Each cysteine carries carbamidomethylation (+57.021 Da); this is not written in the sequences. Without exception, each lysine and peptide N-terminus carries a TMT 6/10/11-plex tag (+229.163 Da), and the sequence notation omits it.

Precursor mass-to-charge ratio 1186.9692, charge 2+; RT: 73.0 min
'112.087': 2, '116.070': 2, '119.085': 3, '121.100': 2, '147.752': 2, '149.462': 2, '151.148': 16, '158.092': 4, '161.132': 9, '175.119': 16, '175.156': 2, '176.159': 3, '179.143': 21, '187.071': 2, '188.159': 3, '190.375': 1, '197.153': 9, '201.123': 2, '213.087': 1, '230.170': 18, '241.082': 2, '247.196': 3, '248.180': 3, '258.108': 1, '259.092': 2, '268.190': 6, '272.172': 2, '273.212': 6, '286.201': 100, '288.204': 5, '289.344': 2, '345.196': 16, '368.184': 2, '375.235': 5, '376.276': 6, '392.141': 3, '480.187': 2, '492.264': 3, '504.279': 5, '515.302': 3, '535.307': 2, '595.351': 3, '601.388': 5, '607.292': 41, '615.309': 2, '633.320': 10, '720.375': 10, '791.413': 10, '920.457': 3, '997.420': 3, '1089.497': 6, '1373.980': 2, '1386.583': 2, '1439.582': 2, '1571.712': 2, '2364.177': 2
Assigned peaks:
607.292	b3
230.170	whole tag
345.196	b1
175.119	y1
633.320	y5
720.375	b4
791.413	b5
504.279	y4
375.235	y3
288.204	y2
158.092	y1-NH3
920.457	b6
492.264	b2
112.087	immonium R-NH3
615.309	y5-H2O
Candidates:
  DFDIAEQNES[Phospho]S[Phospho]DEESLR - confident
Modifications: phosphorylation on S10 and phosphorylation on S11; Monoisotopic mass: 2371.9297 Da; Bond coverage: 11 of 16; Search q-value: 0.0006; Species: Homo sapiens; Neutral mass: 2371.924 Da; Order not shown by the fragments: Q7-D12

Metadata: In terms of species, the sample is from Homo sapiens. Experimental condition: strain: KKU-100; material: biliary tract cancer cells; extract: IMAC phosphopeptide enrichment. Digestion was done with trypsin. The experiment used Q Exactive as its mass spectrometer.